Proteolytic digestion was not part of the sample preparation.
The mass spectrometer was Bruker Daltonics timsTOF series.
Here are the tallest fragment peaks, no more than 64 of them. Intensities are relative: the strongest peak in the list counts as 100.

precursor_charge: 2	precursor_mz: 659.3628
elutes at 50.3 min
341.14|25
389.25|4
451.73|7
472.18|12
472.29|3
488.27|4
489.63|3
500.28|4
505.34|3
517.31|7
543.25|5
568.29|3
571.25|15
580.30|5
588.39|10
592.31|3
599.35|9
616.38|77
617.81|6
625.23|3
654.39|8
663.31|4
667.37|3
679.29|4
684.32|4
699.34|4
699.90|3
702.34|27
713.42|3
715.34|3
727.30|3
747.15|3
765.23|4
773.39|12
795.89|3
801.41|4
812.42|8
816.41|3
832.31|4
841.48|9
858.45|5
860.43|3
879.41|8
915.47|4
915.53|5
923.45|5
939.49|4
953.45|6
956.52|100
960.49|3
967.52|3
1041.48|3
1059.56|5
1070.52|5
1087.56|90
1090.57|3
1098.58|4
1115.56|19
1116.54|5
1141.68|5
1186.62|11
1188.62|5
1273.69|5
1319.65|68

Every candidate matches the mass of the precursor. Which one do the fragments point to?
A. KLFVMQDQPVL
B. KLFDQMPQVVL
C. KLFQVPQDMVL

KLFQVPQDMVL, labeled C. Matches (b and y ions) = 3 for A, 4 for B and 10 for C.

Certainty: secure
Assigned peaks: {"341.14": "int. PQD", "389.25": "b3", "472.18": "int. PQDM", "500.28": "b4-NH3", "517.31": "b4", "571.25": "int. PQDMV", "588.39": "a5", "599.35": "b5-NH3", "616.38": "b5", "684.32": "y6-H2O", "702.34": "y6", "713.42": "b6", "801.41": "y7", "841.48": "b7", "939.49": "b8-NH3", "956.52": "b8", "1059.56": "a9", "1070.52": "b9-NH3", "1087.56": "b9", "1186.62": "b10"}